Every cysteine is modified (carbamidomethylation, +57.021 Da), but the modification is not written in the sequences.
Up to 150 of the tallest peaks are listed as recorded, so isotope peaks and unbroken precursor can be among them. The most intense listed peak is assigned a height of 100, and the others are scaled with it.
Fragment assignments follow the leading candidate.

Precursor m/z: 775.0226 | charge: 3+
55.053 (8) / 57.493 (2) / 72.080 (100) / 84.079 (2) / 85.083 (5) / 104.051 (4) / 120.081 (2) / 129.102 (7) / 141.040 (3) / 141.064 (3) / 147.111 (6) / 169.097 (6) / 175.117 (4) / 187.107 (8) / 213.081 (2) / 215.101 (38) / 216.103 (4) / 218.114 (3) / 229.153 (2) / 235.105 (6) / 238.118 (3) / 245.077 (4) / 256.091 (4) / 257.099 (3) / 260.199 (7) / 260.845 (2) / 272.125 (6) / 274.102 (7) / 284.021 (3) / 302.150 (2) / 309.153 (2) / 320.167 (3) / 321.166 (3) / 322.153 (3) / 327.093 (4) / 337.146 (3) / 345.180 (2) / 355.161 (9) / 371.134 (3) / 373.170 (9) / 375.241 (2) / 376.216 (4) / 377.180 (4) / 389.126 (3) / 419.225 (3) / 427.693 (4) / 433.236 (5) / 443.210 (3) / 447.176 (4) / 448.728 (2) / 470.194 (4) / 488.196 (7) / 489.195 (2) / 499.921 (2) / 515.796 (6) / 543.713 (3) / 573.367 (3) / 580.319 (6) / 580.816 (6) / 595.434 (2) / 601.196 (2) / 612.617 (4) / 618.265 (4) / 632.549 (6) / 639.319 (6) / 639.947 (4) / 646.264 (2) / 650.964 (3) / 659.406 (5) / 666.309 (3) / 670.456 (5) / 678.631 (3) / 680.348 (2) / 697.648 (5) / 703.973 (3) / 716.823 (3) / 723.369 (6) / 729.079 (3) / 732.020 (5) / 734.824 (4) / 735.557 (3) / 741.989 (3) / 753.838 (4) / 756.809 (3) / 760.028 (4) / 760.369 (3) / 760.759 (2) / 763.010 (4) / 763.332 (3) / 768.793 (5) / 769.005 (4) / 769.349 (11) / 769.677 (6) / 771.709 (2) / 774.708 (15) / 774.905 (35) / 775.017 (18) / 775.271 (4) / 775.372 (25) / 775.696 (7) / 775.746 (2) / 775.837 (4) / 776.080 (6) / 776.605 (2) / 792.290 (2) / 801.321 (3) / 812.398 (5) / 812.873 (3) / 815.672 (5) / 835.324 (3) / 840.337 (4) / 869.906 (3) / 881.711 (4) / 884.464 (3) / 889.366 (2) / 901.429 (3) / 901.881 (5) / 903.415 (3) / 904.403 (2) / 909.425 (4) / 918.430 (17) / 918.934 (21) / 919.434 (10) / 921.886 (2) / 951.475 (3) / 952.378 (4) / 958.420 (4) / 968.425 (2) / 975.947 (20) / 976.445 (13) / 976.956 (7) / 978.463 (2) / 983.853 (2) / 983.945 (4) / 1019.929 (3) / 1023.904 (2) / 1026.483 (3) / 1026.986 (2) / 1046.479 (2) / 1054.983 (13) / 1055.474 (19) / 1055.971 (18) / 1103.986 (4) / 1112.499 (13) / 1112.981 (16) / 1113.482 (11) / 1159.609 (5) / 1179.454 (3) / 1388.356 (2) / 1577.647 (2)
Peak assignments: y1 (147.111), y2 (260.199), y9^2 (515.796), y10 (1159.609), y10^2 (580.319), y14^2 (812.398), y15^2 (869.906), y16^2 (918.430), y17^2 (975.947), y18^2 (1026.483), y19^2 (1054.983), y20^2 (1112.499), b2 (215.101), b3 (272.125), b4 (373.170), b5 (488.196), b14^2 (768.793), y1-18 (129.102), y8-18 (884.464), y16-18^2 (909.425), y20-17^2 (1103.986), b4-18 (355.161), b5-18 (470.194), b19-17^2 (1023.904), a2 (187.107), a4 (345.180), parent-18^3 (769.005), parent-17^3 (769.349), parent^3 (775.017), DE internal (245.077), DGT internal (274.102), V immonium (72.080), F immonium (120.081), b2+i (216.103), b5+i (489.195), y10^2+i (580.816), parent-17^3+i (769.677), y16^2+i (918.934), y16^2+2i (919.434), y17^2+i (976.445), y18^2+i (1026.986)
Potential peptides:
1. VDGTDPDFSDDEKDEILGDLK	99%
Theoretical neutral mass: 2322.0387 Da
Matched intensity: 47%
Bond coverage: 12 of 20
From protein: Malate dehydrogenase (mdhA, I3R8Y0)
Residues: 189-209
Species: Haloferax mediterranei

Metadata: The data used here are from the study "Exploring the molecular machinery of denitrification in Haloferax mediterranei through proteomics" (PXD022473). The sample analysed here came from Haloferax mediterranei ATCC 33500. The sample: strain: R-4 (ATCC 33500); material: membrane fraction (detergent micelles); genotype: wild type; treatment: anaerobic with 50 mM nitrate (denitrifying); time: 6 days anaerobic incubation; medium: 20% salt water with 0.5% yeast extract; extract: Triton X-100 solubilised membrane proteins; method: reversed-phase peptide LC, positive ESI QTOF, Auto MS/MS. The protease here was trypsin. Acquired with CID fragmentation.